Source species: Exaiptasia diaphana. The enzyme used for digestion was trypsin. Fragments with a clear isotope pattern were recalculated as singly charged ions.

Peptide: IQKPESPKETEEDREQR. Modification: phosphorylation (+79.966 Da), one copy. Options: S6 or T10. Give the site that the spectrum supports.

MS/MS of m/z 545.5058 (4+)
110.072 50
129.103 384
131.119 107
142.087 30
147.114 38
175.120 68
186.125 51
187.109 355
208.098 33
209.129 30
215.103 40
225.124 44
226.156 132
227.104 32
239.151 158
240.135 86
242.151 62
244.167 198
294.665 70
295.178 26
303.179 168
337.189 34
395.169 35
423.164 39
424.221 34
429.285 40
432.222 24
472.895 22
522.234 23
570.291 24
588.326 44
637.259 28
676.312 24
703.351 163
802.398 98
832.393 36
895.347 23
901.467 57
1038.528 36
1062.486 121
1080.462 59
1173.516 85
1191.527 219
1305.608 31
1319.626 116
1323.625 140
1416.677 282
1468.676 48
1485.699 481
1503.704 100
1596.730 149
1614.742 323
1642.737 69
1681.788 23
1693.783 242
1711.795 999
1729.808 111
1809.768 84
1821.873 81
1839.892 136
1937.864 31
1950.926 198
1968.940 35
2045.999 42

Fits S6, not T10: y8 at 1062.486, y9 at 1191.527 and y11 at 1416.677. Answer: S6 (IQKPES[Phospho]PKETEEDREQR).

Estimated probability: 99%
Fragment assignments: 175.120 y1 | 208.098 y3-NH3^2 | 225.124 b2-NH3 | 226.156 internal KP | 227.104 internal PE | 242.151 b2 | 294.665 y4^2 | 303.179 y2 | 432.222 y3 | 472.895 y11^3 | 588.326 y4 | 703.351 y5 | 832.393 y6 | 1062.486 y8 | 1173.516 y9-H2O | 1191.527 y9 | 1319.626 y10 | 1416.677 y11 | 1485.699 y12-H3PO4 | 1614.742 y13-H3PO4 | 1711.795 y14-H3PO4 | 1809.768 y14 | 1839.892 y15-H3PO4 | 1937.864 y15